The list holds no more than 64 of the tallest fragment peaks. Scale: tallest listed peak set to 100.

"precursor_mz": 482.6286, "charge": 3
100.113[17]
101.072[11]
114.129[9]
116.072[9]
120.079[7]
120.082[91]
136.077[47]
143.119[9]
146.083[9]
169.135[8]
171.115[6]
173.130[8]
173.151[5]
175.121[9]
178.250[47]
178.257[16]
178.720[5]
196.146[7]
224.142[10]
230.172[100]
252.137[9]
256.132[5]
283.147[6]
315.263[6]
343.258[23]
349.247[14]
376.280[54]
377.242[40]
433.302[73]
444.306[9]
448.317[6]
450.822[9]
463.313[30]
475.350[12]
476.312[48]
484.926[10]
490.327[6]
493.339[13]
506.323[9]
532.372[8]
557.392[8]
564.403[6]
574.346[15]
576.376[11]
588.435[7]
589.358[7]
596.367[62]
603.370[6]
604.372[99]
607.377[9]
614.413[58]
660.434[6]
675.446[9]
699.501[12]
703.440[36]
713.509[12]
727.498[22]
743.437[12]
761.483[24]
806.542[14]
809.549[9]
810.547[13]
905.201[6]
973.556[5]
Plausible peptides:
  (tmt)-FVQVFYGK(tmt) [confident]
Mods: a TMT 6/10/11-plex tag on the N-terminus and a TMT 6/10/11-plex tag on K8 | Chemical formula: C66[13C]8H110N12[15N]2O15 | Precursor error: +10.7 ppm | Explained intensity: 55% | Backbone bonds with an ion: 7 of 7 | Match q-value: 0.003 | Source protein: DUF3893 domain-containing protein (Dhaf_0647, B8FVS6) | Position in protein: 167-174 | Species: Desulfitobacterium hafniense
Interpreted peaks: y1 at 376.280 | y2 at 433.302 | y3 at 596.367 | y4 at 743.437 | b1 at 377.242 | b2 at 476.312 | b3 at 604.372 | b4 at 703.440 | a1 at 349.247 | a2 at 448.317 | a3 at 576.376 | a4 at 675.446 | imm Q at 101.072 | imm F at 120.082 | imm Y at 136.077 | whole tag at 230.172

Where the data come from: Sample source (organism): Desulfitobacterium hafniense DCB-2. The digesting enzyme was trypsin. The fragmentation method was HCD, and the measurements were made on Orbitrap Fusion Lumos.